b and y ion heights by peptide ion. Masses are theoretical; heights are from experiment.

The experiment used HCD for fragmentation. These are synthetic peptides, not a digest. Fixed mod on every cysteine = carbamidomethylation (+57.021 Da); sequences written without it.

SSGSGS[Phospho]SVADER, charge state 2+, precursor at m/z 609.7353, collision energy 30
```text
175.071(34) <b2>
175.119(20) <y1>
232.093(14) <b3>
304.162(100) <y2>
319.125(21) <b4>
419.188(30) <y3>
490.226(82) <y4>
494.193(8) <y9++>
522.703(29) <y10++>
566.219(10) <y11++>
589.294(34) <y5>
676.326(37) <y6>
843.324(16) <y7>
900.346(21) <y8>
987.378(23) <y9>
1044.399(27) <y10>
```

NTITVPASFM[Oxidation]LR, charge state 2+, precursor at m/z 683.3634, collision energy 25
```text
216.098(12) <b2>
329.182(8) <b3>
419.218(4) <y7++>
430.230(9) <b4>
468.752(2) <y8++>
529.298(4) <b5>
575.818(1) <y10++>
669.339(1) <y5>
740.376(1) <y6>
837.429(100) <y7>
936.497(11) <y8>
1037.545(30) <y9>
1150.629(6) <y10>
```

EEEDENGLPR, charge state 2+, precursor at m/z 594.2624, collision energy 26
```text
175.119(7) <y1>
259.092(16) <b2>
272.172(100) <y2>
385.256(9) <y3>
442.277(36) <y4>
465.220(4) <y8++>
556.320(41) <y5>
685.363(21) <y6>
800.390(30) <y7>
916.353(1) <b8>
929.432(39) <y8>
```